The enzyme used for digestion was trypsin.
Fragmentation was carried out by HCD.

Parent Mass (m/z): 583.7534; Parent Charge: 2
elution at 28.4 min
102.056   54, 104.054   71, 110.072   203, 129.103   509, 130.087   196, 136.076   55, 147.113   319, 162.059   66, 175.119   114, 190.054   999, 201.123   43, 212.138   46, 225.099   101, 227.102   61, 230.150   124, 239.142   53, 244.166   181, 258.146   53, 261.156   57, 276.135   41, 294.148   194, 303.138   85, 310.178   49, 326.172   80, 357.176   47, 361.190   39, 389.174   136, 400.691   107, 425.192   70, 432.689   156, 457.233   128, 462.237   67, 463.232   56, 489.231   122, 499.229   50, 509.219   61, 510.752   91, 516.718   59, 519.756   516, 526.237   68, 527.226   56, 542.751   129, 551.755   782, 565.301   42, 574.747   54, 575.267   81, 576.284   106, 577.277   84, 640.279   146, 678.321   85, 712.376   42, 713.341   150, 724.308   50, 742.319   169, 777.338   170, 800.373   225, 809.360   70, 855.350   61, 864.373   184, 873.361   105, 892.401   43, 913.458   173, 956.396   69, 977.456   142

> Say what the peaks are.
m/z 147.11: y(1) +K
m/z 294.15: y(2) +M[+15.9949]
m/z 425.19: y(3) +M
m/z 526.24: y(4) +T
m/z 640.28: y(5) +N
m/z 777.34: y(6) +H
m/z 389.17: y(6)++
m/z 864.37: y(7) +S
m/z 432.69: y(7)++
m/z 977.46: y(8) +L
m/z 489.23: y(8)++
m/z 190.05: b(1) +[+42.0106]-M[+15.9949]
m/z 303.14: b(2) +L
m/z 527.23: b(4) +SH
m/z 742.32: b(6) +NT
m/z 873.36: b(7) +M
m/z 129.10: y(1)-H2O
m/z 130.09: y(1)-NH3
m/z 230.15: y(2)-CH4SO
m/z 361.19: y(3)-CH4SO
m/z 462.24: y(4)-CH4SO
m/z 576.28: y(5)-CH4SO
m/z 713.34: y(6)-CH4SO
m/z 357.18: y(6)-CH4SO++
m/z 800.37: y(7)-CH4SO
m/z 400.69: y(7)-CH4SO++
m/z 913.46: y(8)-CH4SO
m/z 457.23: y(8)-CH4SO++
m/z 326.17: b(3)-CH4SO
m/z 463.23: b(4)-CH4SO
m/z 509.22: b(4)-H2O
m/z 577.28: b(5)-CH4SO
m/z 678.32: b(6)-CH4SO
m/z 724.31: b(6)-H2O
m/z 809.36: b(7)-CH4SO
m/z 855.35: b(7)-H2O
m/z 956.40: b(8)-CH4SO
m/z 162.06: a(1)
m/z 551.76: p-CH4SO++
m/z 574.75: p-H2O++
m/z 201.12: internal LS
m/z 225.10: internal SH
m/z 104.05: immonium M
m/z 110.07: immonium H

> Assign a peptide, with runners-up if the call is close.
[+42.0106]-M[+15.9949]LSHNTMM[+15.9949]K, 0.99